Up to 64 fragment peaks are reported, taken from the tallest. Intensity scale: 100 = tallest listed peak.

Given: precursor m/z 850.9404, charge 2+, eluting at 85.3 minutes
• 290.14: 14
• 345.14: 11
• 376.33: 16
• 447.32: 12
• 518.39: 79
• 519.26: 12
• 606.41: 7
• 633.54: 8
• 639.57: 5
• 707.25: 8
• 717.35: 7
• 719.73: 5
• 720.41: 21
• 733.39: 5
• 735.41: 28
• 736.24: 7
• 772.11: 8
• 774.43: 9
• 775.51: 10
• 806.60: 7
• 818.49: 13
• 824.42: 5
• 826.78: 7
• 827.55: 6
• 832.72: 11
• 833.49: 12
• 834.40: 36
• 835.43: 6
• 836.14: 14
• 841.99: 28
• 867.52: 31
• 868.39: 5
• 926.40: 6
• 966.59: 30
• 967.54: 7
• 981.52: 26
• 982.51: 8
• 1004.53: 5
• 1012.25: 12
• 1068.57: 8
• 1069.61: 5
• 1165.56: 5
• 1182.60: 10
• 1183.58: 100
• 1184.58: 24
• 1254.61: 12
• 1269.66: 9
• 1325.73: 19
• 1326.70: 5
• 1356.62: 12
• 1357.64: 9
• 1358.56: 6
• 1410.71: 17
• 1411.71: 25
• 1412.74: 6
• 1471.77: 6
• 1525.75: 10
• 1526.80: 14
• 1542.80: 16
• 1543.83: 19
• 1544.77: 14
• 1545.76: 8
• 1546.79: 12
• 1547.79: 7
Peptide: (+229.16)-DSSSEVFSDAAK(+229.16)
Certainty: 99%
Modifications: a TMT 6/10/11-plex tag on the N-terminus and a TMT 6/10/11-plex tag on K12
Elemental formula: C67[13C]8H119N15[15N]2O27
Intensity explained: 65%
Bond coverage: 11 of 11
Neutral mass: 1699.866 Da
Residues the ladder does not order: none
Fragment ions:
345.14  b1
376.33  y1
447.32  y2
518.39  y3
519.26  b3
606.41  b4
633.54  y4
717.35  b5-18
720.41  y5
735.41  b5
736.24  b5 isotope
834.40  b6
835.43  b6 isotope
841.99  prec-18^2+
867.52  y6
868.39  y6 isotope
966.59  y7
967.54  y7 isotope
981.52  b7
982.51  b7 isotope
1068.57  b8
1069.61  b8 isotope
1182.60  y9
1183.58  b9
1184.58  b9 isotope
1254.61  b10
1269.66  y10
1325.73  b11
1326.70  b11 isotope
1356.62  y11
1357.64  y11 isotope

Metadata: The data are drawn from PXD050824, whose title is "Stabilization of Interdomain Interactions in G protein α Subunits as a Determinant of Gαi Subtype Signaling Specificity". Sample: Homo sapiens. Protease for the digest: trypsin. Instrument = Orbitrap Fusion; fragmentation = CID. Fragment m/z values are accurate only to about 0.5.